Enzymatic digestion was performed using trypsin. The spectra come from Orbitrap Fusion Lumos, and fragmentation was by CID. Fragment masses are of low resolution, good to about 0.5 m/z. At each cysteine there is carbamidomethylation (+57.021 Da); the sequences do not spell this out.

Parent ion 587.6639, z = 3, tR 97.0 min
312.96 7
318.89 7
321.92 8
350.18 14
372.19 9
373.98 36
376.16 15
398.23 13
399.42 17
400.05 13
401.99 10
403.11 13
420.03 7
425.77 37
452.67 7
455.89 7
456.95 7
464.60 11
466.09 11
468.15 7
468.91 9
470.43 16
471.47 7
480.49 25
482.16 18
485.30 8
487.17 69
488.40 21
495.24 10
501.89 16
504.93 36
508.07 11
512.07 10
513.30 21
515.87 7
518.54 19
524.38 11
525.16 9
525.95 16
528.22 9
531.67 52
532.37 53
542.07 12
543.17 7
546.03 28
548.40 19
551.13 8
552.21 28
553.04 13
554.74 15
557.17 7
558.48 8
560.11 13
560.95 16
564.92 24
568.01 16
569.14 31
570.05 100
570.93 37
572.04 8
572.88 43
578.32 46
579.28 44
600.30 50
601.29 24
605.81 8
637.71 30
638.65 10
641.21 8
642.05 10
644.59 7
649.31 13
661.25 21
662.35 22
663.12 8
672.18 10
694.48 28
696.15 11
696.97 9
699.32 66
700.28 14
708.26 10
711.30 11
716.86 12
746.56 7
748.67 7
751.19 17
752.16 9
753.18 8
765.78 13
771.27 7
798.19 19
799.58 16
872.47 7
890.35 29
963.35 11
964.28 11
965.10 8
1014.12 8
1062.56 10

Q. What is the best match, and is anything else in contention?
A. DDYKGSSPIVVLLNLK 0.99

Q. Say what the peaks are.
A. 373.98 [y3] | 487.17 [y4] | 600.30 [y5] | 699.32 [y6] | 504.93 [y9++] | 548.40 [y10++] | 765.78 [y14++] | 425.77 [b8++] | 963.35 [b9] | 482.16 [b9++] | 531.67 [b10++] | 637.71 [b12++] | 694.48 [b13++] | 751.19 [b14++] | 551.13 [a5] | 601.29 [y5 iso1] | 700.28 [y6 iso1]

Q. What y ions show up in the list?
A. y3, y4, y5, y6, y9, y10 and y14.

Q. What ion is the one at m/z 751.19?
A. Peak m/z 751.19 -> b14++: the first 14 residues (DDYKGSSPIVVLLN), charge 2+.